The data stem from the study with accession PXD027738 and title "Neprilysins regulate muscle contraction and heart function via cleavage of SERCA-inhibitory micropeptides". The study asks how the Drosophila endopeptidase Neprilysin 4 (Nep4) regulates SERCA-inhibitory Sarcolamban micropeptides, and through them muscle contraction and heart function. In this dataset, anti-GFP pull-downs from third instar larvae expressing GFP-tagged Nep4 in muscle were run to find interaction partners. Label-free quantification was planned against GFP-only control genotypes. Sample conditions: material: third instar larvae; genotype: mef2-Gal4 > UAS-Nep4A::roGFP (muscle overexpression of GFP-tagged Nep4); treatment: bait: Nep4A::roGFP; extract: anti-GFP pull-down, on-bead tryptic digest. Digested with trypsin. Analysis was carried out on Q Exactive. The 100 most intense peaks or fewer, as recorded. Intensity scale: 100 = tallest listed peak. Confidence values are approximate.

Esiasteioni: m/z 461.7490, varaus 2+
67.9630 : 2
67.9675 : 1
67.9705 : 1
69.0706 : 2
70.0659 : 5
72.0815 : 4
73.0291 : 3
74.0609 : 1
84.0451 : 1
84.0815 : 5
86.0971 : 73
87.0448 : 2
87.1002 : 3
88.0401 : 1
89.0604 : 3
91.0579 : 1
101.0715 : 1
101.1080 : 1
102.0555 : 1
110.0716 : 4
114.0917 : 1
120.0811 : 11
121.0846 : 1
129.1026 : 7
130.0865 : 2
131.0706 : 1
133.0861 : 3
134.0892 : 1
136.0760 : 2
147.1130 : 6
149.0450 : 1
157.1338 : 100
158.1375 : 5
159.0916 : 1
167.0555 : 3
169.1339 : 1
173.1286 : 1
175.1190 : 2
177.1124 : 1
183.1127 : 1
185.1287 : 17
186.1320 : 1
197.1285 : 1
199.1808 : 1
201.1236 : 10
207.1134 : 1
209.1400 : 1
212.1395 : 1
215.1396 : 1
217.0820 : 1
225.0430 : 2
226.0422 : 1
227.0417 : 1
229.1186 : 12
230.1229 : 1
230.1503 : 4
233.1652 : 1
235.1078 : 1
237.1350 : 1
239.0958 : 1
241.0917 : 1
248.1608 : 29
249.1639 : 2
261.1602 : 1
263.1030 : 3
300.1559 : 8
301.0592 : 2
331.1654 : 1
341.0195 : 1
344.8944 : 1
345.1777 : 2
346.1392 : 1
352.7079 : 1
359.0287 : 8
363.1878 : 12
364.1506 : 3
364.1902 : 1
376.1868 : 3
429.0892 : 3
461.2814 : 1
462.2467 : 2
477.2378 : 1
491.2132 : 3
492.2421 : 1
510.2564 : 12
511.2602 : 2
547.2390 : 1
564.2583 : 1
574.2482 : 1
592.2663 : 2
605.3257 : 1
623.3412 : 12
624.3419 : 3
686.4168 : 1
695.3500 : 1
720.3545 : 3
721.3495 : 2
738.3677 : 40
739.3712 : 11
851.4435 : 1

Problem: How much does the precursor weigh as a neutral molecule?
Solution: 921.483 Da = 2 × (m/z − 1.00728).

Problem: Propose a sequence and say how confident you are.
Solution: {"AIDLFDTK": "almost certain"}

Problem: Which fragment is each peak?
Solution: Imm-T = 74.0609 | Imm-K-17 = 84.0815 | Imm-L/I = 86.0971 | Imm-L/I isotope = 87.1002 | Imm-D = 88.0401 | Imm-K = 101.1080 | Imm-F = 120.0811 | Imm-F isotope = 121.0846 | y(1)-18 = 129.1026 | y(1)-17 = 130.0865 | y(1) = 147.1130 | a(2) = 157.1338 | a(2) isotope = 158.1375 | b(2) = 185.1287 | b(2) isotope = 186.1320 | int ID-28 = 201.1236 | int DT = 217.0820 | int ID = 229.1186 | int ID isotope = 230.1229 | y(2)-18 = 230.1503 | int LF-28 = 233.1652 | int FD-28 = 235.1078 | y(2) = 248.1608 | y(2) isotope = 249.1639 | int LF = 261.1602 | int FD = 263.1030 | b(3) = 300.1559 | y(3)-18 = 345.1777 | int FDT-18 = 346.1392 | y(3) = 363.1878 | int FDT = 364.1506 | y(3) isotope = 364.1902 | int DLF = 376.1868 | int LFDT = 477.2378 | int DLFD = 491.2132 | y(4)-18 = 492.2421 | y(4) = 510.2564 | y(4) isotope = 511.2602 | y(5)-18 = 605.3257 | y(5) = 623.3412 | y(5) isotope = 624.3419 | y(6)-18 = 720.3545 | y(6) = 738.3677 | y(6) isotope = 739.3712

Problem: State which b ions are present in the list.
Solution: b2 and b3.

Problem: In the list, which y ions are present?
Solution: y1, y2, y3, y4, y5 and y6.

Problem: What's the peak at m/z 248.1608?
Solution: The identity of the m/z 248.1608 peak is y(2): the last 2 residues (TK), charge 1+.